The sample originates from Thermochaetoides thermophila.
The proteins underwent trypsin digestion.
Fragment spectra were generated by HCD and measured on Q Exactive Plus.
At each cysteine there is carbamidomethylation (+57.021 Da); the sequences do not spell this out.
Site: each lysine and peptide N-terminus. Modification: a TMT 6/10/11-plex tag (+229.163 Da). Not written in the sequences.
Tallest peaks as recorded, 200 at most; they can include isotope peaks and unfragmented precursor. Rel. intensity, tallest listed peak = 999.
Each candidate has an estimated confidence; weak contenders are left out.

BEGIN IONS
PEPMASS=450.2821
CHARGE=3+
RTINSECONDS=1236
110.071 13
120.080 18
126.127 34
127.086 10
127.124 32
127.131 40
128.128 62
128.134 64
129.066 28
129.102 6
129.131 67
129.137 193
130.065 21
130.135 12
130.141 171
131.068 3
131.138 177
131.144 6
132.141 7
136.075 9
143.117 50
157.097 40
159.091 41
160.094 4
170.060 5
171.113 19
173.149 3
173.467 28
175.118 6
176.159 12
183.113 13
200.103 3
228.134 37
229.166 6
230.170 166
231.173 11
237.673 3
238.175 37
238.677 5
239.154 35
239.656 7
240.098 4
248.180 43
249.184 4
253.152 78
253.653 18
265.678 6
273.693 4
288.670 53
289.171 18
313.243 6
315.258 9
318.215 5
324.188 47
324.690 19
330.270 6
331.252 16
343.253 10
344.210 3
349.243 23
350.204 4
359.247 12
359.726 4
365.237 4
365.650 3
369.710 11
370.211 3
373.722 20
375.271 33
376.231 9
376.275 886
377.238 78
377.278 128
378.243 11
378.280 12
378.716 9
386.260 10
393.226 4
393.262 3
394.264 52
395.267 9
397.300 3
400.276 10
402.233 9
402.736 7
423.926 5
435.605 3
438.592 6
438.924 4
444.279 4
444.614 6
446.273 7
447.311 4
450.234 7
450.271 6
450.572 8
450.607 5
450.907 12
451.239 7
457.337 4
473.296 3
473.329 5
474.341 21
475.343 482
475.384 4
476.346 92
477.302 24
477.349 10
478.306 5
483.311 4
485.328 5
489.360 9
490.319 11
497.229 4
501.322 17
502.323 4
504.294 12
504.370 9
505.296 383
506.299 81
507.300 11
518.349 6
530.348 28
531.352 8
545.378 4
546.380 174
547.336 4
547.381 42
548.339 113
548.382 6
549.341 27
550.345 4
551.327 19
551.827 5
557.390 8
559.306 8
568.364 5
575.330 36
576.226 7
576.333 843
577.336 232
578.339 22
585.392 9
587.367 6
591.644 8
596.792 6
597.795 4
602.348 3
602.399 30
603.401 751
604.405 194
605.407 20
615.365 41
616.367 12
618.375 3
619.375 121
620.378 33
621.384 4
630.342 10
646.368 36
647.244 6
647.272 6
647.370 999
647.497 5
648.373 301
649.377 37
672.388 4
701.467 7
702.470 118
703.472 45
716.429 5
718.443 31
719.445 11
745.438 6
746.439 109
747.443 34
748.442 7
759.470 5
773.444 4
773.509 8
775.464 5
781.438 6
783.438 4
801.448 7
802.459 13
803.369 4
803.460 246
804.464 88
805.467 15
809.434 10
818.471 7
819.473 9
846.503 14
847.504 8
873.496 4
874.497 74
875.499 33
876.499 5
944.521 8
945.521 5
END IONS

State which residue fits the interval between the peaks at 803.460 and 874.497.
With a residue mass of 71.037, alanine (A) matches the gap of 71.037.

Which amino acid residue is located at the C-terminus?
Lysine, i.e. K.

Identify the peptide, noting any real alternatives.
1. FQAAVGAVK | high

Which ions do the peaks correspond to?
{"120.080": "F immonium", "126.127": "tag reporter", "127.124": "tag reporter", "127.131": "tag reporter", "128.128": "tag reporter", "128.134": "tag reporter", "129.066": "int(GA)", "129.102": "int(VG-CO)", "129.131": "tag reporter", "129.137": "tag reporter", "130.135": "tag reporter", "130.141": "tag reporter", "131.138": "tag reporter", "131.144": "tag reporter", "132.141": "tag reporter iso1", "143.117": "int(AV-CO)", "157.097": "int(VG)", "171.113": "int(AV)", "200.103": "int(QA)", "228.134": "int(AVG)", "230.170": "cleaved tag", "231.173": "cleaved tag iso1", "238.175": "y_2^2", "238.677": "y_2^2 iso1", "273.693": "y_3^2", "349.243": "a_1", "359.247": "y_1-NH3", "376.275": "y_1", "377.238": "b_1", "377.278": "y_1 iso1", "378.243": "b_1 iso1", "378.280": "y_1 iso2", "444.279": "precursor-H2O^3", "444.614": "precursor-H2O^3 iso1", "475.343": "y_2", "476.346": "y_2 iso1", "477.302": "a_2", "477.349": "y_2 iso2", "478.306": "a_2 iso1", "505.296": "b_2", "506.299": "b_2 iso1", "507.300": "b_2 iso2", "546.380": "y_3", "547.381": "y_3 iso1", "548.339": "a_3", "548.382": "y_3 iso2", "549.341": "a_3 iso1", "550.345": "a_3 iso2", "559.306": "b_3-NH3", "576.333": "b_3", "577.336": "b_3 iso1", "578.339": "b_3 iso2", "585.392": "y_4-H2O", "603.401": "y_4", "604.405": "y_4 iso1", "605.407": "y_4 iso2", "619.375": "a_4", "620.378": "a_4 iso1", "621.384": "a_4 iso2", "630.342": "b_4-NH3", "647.370": "b_4", "648.373": "b_4 iso1", "649.377": "b_4 iso2", "702.470": "y_5", "703.472": "y_5 iso1", "718.443": "a_5", "719.445": "a_5 iso1", "746.439": "b_5", "747.443": "b_5 iso1", "748.442": "b_5 iso2", "773.509": "y_6", "775.464": "a_6", "803.460": "b_6", "804.464": "b_6 iso1", "805.467": "b_6 iso2", "846.503": "a_7", "847.504": "a_7 iso1", "874.497": "b_7", "875.499": "b_7 iso1", "876.499": "b_7 iso2"}

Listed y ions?
y1, y2, y3, y4, y5 and y6.